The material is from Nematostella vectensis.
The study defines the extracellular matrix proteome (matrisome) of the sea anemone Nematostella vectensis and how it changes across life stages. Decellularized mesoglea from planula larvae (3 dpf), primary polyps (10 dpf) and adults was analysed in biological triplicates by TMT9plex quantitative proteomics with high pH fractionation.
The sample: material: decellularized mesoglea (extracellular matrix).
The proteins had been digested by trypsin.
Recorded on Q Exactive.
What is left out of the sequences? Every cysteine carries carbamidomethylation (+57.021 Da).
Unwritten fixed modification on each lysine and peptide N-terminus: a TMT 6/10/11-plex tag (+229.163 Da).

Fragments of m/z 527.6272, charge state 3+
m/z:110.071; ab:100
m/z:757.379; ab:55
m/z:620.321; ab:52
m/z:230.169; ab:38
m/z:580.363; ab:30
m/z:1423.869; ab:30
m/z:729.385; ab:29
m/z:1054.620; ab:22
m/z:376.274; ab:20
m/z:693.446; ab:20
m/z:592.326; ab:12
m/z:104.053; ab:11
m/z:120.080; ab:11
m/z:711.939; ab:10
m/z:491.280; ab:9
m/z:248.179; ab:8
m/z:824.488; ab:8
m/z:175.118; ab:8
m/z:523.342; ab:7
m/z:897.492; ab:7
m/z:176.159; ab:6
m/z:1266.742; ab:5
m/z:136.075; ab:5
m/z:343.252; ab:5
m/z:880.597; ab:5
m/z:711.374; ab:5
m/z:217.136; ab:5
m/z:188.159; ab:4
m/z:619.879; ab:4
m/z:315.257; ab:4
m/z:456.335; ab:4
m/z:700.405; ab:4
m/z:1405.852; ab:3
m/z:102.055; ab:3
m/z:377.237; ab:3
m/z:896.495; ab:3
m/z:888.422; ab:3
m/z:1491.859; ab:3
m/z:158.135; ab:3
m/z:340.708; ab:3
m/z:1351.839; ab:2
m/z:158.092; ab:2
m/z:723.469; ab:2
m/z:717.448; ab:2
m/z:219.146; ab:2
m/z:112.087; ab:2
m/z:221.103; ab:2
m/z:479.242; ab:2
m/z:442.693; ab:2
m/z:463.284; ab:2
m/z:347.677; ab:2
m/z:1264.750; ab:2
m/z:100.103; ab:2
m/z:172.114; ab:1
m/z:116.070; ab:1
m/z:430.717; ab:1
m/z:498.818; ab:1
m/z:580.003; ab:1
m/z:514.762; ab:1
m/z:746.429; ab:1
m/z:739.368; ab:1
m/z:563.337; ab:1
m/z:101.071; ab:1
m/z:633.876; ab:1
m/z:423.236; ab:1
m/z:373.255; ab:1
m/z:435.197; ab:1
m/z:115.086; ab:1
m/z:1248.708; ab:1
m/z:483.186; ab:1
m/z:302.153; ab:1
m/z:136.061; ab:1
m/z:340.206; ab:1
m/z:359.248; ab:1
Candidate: FNEHMLGFK
Confidence: confident
Elemental formula: C68[13C]8H115N15[15N]2O17S | Calculated mass: 1579.8587 Da | Backbone bonds with an ion: 8 of 8 | From protein: Adenylate cyclase type 9 (NEMVEDRAFT_v1g87462, A7RN58) | Position in protein: 1003-1011 | Observed mass: 1579.860 Da
Peak assignments: 376.274 is y1; 523.342 is y2; 580.363 is y3; 693.446 is y4; 824.488 is y5; 377.237 is b1; 491.280 is b2; 620.321 is b3; 757.379 is b4; 888.422 is b5; 359.248 is y1-NH3; 563.337 is y3-NH3; 739.368 is b4-H2O; 463.284 is a2; 592.326 is a3; 729.385 is a4; 302.153 is int(MLG); 102.055 is imm E; 104.053 is imm M; 110.071 is imm H; 120.080 is imm F; 230.169 is intact tag